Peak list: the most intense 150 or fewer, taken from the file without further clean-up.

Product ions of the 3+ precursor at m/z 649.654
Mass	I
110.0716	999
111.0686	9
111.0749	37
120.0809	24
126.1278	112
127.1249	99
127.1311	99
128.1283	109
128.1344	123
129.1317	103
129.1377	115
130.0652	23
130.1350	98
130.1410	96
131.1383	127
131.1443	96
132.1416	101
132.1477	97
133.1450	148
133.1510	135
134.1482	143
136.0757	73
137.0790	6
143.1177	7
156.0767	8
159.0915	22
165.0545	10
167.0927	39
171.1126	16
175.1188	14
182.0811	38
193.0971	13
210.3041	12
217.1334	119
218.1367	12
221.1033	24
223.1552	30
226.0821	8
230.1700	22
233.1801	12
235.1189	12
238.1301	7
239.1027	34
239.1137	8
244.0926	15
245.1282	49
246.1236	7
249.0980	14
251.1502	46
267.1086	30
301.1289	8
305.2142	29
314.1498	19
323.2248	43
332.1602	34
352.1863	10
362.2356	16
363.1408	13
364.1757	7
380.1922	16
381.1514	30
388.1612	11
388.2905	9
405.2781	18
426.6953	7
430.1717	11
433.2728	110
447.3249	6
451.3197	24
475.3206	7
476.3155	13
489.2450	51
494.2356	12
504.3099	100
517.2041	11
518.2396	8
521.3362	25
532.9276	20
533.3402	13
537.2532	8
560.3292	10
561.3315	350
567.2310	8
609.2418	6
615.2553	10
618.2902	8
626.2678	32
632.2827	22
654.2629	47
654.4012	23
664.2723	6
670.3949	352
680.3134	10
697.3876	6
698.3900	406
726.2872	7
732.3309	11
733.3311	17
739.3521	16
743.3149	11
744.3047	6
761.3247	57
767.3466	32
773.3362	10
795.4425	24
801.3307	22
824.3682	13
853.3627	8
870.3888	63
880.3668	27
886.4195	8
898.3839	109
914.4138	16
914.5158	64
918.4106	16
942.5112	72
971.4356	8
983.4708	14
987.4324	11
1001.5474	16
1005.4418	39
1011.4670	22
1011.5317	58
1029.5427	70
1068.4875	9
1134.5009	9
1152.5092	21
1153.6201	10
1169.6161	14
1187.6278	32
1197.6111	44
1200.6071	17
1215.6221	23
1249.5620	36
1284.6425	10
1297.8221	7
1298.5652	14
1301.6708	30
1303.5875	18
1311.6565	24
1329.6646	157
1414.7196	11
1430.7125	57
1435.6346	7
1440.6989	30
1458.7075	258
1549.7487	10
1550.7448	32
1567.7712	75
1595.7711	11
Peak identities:
- 110.0716: Imm-H
- 698.3900: b4
- 670.3949: a4
- 561.3315: b3
- 1458.7075: b10
- 1329.6646: b9
- 133.1450: reporter
- 134.1482: reporter
- 133.1510: reporter
- 131.1383: reporter
- 128.1344: reporter
- 129.1377: reporter
- 126.1278: reporter
- 433.2728: b1
- 128.1283: reporter
- 129.1317: reporter
- 132.1416: reporter
- 504.3099: b2
- 127.1311: reporter
- 127.1249: reporter
- 130.1350: reporter
- 132.1477: reporter
- 131.1443: reporter
- 130.1410: reporter
- 1567.7712: a11
- 136.0757: Imm-Y
- 942.5112: b6
- 1029.5427: b7
- 914.5158: a6
- 1011.5317: b7-18
- 1430.7125: a10
- 761.3247: int(PFSWNE)
- 489.2450: y4
- 245.1282: y4^2
- 251.1502: int(HL)
- 1197.6111: b8-18
- 1005.4418: y8
- 182.0811: y1
- 111.0749: Imm-H iso1
- 1249.5620: y10
- 332.1602: int(PFS)
- 239.1027: y2
- 1187.6278: a8
- 381.1514: int(NEH)
- 1440.6989: b10-18
- 1301.6708: a9
- 267.1086: int(EH)
- 223.1552: int(HL-28)
- 305.2142: intact tag
- 795.4425: b5
- 1311.6565: b9-18
- 120.0809: Imm-F
- 1215.6221: b8
- 159.0915: Imm-W
- 632.2827: int(PFSWN)
- 1152.5092: y9
- 314.1498: int(PFS-18)
- 405.2781: a1
- 380.1922: int(EHL)
- 1001.5474: a7
- 171.1126: int(LG)
- 918.4106: y7
- 244.0926: int(NE)
- 249.0980: int(EH-18)
- 476.3155: a2
- 363.1408: int(NEH-18)
- 533.3402: a3
- 494.2356: int(NEHL)
- 235.1189: int(HP)
- 430.1717: int(WNE)
- 1595.7711: b11
- 987.4324: y8-18
- 388.1612: int(SWN)
- 517.2041: int(SWNE)
- 732.3309: y6
- 352.1863: y3
- 1134.5009: y9-18
- 567.2310: int(WNEH)
- 518.2396: int(PFSW)
- 226.0821: int(NE-18)
- 618.2902: y5
- 301.1289: int(WN)
- 239.1137: int(EH-28)
- 143.1177: int(LG-28)
- 137.0790: Imm-Y iso1
Best match: (+304.21)-QAGHPFSWNEHLGY (prob. 99%)
Mods: a TMTpro tag on the N-terminus
Formula: C84[13C]7H124N22[15N]2O24
Calculated mass: 1945.9396 Da
Matched intensity: 84%
Cleavages seen: 13 of 13
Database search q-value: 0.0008
Source protein: Creatine kinase M-type (CKM, A0A9F2QYM1)
Position in protein: 266-279
Observed mass: 1945.940 Da
Specificity: one end was not made by the enzyme
Order taken from the database: none

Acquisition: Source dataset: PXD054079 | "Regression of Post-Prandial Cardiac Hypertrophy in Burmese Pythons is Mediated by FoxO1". The sample was taken from Python bivittatus. Recorded for this sample: material: heart ventricle tissue; mixed: pooled feeding timepoints (TMT multiplex). enzyme=trypsin. The instrument was Q Exactive HF-X. Processing: isotope clusters collapsed and converted to charge 1; other peaks left as measured.